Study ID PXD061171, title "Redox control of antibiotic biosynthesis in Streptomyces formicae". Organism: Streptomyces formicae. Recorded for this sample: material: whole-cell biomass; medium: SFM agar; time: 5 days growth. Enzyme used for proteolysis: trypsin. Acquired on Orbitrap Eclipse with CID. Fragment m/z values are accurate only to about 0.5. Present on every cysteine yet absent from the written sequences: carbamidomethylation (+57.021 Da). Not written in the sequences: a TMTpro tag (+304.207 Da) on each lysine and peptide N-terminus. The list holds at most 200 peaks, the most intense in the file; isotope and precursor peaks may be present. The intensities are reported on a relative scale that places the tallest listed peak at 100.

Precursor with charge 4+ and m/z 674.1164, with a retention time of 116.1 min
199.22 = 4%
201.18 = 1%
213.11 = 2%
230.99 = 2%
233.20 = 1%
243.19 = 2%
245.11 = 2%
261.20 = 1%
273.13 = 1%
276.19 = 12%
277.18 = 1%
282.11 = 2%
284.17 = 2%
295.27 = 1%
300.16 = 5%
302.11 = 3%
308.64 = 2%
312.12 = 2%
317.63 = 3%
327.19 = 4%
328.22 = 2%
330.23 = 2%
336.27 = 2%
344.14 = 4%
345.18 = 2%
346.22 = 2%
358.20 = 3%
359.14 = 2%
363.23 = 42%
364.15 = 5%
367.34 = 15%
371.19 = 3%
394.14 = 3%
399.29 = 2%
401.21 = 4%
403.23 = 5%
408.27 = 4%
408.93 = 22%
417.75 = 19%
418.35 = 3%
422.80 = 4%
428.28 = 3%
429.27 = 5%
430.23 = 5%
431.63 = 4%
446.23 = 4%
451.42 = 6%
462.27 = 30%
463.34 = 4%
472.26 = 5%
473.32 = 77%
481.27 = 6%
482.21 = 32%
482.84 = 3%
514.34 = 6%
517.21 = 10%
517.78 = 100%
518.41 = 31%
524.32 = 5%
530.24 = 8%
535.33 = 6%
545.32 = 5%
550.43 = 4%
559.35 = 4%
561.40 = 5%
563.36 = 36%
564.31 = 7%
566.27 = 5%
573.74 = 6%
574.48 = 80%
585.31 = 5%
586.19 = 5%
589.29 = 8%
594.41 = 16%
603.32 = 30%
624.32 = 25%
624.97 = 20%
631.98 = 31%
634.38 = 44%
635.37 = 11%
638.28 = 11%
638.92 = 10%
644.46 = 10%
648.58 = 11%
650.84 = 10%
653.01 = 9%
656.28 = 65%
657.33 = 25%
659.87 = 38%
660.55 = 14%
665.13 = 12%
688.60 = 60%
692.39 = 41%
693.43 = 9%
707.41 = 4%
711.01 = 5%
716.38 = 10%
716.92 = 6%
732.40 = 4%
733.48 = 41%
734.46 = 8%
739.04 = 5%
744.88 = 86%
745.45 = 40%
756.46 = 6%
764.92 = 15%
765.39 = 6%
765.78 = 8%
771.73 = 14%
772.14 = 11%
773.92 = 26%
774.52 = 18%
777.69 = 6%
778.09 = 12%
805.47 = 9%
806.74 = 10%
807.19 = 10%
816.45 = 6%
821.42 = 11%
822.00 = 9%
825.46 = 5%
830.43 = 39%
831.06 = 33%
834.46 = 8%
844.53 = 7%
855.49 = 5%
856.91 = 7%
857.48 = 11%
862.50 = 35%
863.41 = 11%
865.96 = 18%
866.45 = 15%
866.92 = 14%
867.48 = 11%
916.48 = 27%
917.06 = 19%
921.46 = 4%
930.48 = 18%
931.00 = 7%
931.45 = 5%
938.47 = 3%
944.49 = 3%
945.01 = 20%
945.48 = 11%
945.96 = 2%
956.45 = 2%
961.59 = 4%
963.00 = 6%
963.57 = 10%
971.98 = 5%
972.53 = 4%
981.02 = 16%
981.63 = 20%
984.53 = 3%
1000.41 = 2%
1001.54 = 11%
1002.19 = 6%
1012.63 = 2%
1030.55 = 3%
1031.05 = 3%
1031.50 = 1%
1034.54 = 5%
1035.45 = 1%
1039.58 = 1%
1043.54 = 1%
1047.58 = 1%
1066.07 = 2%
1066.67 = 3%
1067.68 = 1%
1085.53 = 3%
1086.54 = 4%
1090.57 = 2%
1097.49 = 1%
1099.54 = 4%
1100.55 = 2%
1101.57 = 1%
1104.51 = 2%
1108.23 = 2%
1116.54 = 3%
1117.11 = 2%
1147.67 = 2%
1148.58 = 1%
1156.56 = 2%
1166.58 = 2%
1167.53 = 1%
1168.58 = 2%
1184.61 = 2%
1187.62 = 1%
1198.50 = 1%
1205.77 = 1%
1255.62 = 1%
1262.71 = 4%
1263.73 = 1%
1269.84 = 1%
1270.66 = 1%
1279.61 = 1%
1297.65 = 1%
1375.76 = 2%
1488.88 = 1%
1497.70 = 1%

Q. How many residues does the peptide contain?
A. A total of 22 residues.

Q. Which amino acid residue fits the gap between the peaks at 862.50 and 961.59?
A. With a residue mass of 99.07, valine (V) matches the gap of 99.09.

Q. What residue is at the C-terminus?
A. Arginine [R].

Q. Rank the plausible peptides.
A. ETVVTEALDLLDEVGLETVSTR
ID confidence: 99%
Alternative assignments: -

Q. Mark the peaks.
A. y2 276.19, y3 363.23, y3 isotope 364.15, y4 462.27, y4 isotope 463.34, b7^2+ 517.78, b2 535.33, y5-18 545.32, y5 563.36, y5 isotope 564.31, b8^2+ 574.48, y11-18^2+ 594.41, y11^2+ 603.32, b9^2+ 631.98, b3 634.38, b3 isotope 635.37, y12-18^2+ 650.84, y12^2+ 659.87, b10^2+ 688.60, y6 692.39, y6 isotope 693.43, y13^2+ 716.38, b4 733.48, b4 isotope 734.46, b11^2+ 744.88, y14-18^2+ 764.92, y14^2+ 773.92, y7 805.47, y15-18^2+ 821.42, y15^2+ 830.43, b5 834.46, y8-18 844.53, y8 862.50, y8 isotope 863.41, y16^2+ 865.96, b14^2+ 916.48, y17^2+ 930.48, b15^2+ 945.01, y9 961.59, b6 963.57, y18^2+ 981.02, b16^2+ 1001.54, y19^2+ 1030.55, b7 1034.54, b7 isotope 1035.45, b8 1147.67, b8 isotope 1148.58, b9 1262.71, b9 isotope 1263.73, b11 1488.88

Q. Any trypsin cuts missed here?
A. The peptide contains none.

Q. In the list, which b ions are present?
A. b2, b3, b4, b5, b6, b7, b8, b9, b10, b11, b14, b15 and b16.

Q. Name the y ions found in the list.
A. y2, y3, y4, y5, y6, y7, y8, y9, y11, y12, y13, y14, y15, y16, y17, y18 and y19.

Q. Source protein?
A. Transcriptional regulator, TetR family (KY5_7556c, A0A291QM63), residues 4 to 25.